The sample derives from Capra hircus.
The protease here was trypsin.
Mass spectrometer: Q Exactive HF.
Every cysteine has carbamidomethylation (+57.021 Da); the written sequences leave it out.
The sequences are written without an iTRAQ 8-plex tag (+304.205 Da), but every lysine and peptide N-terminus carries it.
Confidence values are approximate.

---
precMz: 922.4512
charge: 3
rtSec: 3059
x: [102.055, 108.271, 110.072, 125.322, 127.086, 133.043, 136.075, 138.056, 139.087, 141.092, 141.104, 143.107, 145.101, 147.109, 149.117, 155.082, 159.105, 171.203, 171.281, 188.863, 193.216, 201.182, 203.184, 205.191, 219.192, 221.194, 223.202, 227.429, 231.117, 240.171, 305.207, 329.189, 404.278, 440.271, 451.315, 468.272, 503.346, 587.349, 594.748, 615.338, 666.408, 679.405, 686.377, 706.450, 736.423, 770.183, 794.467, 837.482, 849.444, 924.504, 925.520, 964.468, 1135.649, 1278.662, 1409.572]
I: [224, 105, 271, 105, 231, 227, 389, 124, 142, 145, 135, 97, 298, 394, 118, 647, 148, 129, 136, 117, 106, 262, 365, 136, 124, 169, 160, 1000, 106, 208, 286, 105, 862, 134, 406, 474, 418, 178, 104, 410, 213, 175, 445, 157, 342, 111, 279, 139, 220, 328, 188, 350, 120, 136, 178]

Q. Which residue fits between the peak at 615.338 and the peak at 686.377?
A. The interval measures 71.039 and matches alanine (A), residue mass 71.037.

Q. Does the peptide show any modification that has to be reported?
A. Nope.

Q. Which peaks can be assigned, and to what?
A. y1 +K 451.32 | y3 +PM 679.41 | y4 +G 736.42 | y5 +T 837.48 | y6 +S 924.50 | b1 +Y 468.27 | b2 +F 615.34 | b3 +A 686.38 | b4 +Y 849.44 | b5 +D 964.47 | b9-H2O 1409.57 | a1 440.27 | a2 587.35 | imm. E 102.06 | imm. C(cam) 133.04 | imm. Y 136.08

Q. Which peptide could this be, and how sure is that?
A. YFAYDCESSFPGISTGPMK (secure, 99%)

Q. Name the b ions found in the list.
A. b1, b2, b3, b4 and b5.

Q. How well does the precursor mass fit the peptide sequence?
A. With a calculated m/z of 922.4519, the error comes to -0.7 ppm.

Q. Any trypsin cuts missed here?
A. Zero.

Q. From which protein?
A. Laminin subunit beta-1 (LAMB1, A0A452G4X2), residues 221 to 239 (not unique: other genes encoding it, 3).